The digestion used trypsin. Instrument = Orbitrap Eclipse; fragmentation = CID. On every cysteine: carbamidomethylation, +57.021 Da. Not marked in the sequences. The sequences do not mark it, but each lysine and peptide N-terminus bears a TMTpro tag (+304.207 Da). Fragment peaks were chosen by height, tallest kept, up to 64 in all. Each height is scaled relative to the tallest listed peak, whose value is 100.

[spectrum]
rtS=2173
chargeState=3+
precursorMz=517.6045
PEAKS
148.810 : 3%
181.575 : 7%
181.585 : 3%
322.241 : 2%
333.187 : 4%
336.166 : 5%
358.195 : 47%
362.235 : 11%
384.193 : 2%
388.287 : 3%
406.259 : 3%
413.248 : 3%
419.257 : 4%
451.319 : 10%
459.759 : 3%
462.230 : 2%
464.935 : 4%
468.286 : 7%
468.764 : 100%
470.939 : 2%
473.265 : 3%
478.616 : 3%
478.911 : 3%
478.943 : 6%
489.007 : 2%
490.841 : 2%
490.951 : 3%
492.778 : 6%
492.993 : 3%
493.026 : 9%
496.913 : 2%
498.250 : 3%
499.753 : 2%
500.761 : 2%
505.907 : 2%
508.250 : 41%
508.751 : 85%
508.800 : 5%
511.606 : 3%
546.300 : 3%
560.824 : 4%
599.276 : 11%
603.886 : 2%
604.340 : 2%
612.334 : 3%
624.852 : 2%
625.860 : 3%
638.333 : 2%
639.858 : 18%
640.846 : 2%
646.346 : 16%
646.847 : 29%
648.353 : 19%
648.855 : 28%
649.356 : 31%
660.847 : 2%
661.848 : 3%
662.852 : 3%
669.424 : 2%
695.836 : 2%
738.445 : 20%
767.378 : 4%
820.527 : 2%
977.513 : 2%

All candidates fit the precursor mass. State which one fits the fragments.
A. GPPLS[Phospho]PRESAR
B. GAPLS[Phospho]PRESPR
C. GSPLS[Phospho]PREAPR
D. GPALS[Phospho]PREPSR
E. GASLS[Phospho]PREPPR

Option A. Number of matched b and y ions: 5 for A, 1 for B, 1 for C, 1 for D and 1 for E.

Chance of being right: 99%
Fragment assignments: y3 = 333.19, y6(2+) = 358.20, b1 = 362.24, y4 = 462.23, precursor-H2O(3+) = 511.61, y10-H3PO4(2+) = 546.30, b8-H3PO4(2+) = 560.82, b9-H3PO4(2+) = 604.34, b10-H3PO4(2+) = 639.86, b4 = 669.42, b5-H3PO4 = 738.45